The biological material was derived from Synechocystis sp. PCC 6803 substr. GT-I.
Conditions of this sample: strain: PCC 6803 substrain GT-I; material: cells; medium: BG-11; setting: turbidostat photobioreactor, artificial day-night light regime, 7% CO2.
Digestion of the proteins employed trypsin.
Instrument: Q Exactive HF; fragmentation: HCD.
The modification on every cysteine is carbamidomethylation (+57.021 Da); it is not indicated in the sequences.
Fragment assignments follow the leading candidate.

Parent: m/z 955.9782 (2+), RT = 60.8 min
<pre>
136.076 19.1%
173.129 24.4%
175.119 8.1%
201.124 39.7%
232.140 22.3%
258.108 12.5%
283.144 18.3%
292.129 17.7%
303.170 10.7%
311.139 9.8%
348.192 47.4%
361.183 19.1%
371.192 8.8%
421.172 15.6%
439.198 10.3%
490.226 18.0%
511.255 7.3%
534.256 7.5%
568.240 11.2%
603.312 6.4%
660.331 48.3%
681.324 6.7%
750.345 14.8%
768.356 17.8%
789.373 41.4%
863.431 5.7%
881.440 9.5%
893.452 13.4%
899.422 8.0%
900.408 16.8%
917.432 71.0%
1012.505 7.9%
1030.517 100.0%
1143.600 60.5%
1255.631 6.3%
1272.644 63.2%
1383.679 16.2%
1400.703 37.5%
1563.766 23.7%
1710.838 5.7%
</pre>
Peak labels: Imm-Y at 136.076 | a2 at 173.129 | y1 at 175.119 | b2 at 201.124 | y2 at 232.140 | internal QE at 258.108 | internal FY-CO at 283.144 | internal YQ at 292.129 | internal FY at 311.139 | b3 at 348.192 | y3 at 361.183 | internal QEI at 371.192 | internal YQE at 421.172 | internal FYQ at 439.198 | y4 at 490.226 | b4 at 511.255 | internal YQEI at 534.256 | internal FYQE at 568.240 | y5 at 603.312 | y6 at 660.331 | b6-H2O at 750.345 | b6 at 768.356 | y7 at 789.373 | b7-H2O at 863.431 | b7 at 881.440 | y8-H2O at 899.422 | y8-NH3 at 900.408 | y8 at 917.432 | y9-H2O at 1012.505 | y9 at 1030.517 | y10 at 1143.600 | y11 at 1272.644 | y12-NH3 at 1383.679 | y12 at 1400.703 | y13 at 1563.766 | y14 at 1710.838
Proposed sequence: SLFYQEIIQEGLEEGR 99%
Intensity explained: 96%
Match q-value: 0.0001
Protein: Sll1542 protein (sll1542, P74675)
Taxon: Synechocystis sp.